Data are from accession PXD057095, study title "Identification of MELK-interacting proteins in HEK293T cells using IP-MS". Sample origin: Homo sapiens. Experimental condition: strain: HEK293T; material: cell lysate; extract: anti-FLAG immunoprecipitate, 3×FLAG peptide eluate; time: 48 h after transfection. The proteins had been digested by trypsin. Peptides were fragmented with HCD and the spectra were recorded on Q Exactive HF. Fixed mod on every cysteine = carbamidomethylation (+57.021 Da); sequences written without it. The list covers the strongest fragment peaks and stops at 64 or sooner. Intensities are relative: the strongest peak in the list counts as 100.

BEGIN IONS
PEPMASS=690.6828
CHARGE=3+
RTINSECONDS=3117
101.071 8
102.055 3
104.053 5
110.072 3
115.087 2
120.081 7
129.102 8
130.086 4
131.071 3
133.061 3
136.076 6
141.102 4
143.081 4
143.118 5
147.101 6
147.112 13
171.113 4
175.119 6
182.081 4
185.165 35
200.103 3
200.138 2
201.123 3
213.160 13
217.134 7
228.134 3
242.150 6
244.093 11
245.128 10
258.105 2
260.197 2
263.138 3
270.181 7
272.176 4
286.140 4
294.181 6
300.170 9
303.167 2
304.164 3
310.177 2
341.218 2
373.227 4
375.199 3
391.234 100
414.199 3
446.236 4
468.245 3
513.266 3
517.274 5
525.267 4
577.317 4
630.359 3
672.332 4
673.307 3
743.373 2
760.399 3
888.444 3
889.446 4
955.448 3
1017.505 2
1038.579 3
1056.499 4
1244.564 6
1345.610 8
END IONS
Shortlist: {"IVGLDQVTGMTET[-18.0106]AFGSAYK": "30%", "IVGLDQVTGMT[-18.0106]ETAFGSAYK": "30%", "IVGLDQVTGMTE[-18.0106]TAFGSAYK": "25%"}
Positional isomers that this scan does not fully resolve.
Protein: Myosin-10 (MYH10, P35580)
Peak identities for the leading candidate: Q immonium 101.071 | E immonium 102.055 | M immonium 104.053 | F immonium 120.081 | y1-H2O+ 129.102 | y1-NH3+ 130.086 | Y immonium 136.076 | y1+ 147.112 | a2+ 185.165 | b2+ 213.160 | y5++ 263.138 | b3+ 270.181 | int. GLD 286.140 | y2+ 310.177 | int. GLDQ 414.199 | y4+ 468.245 | y5+ 525.267 | y6+ 672.332 | y13++ 673.307 | y7+ 743.373 | y9+ 955.448 | y10+ 1056.499 | y12+ 1244.564 | y13+ 1345.610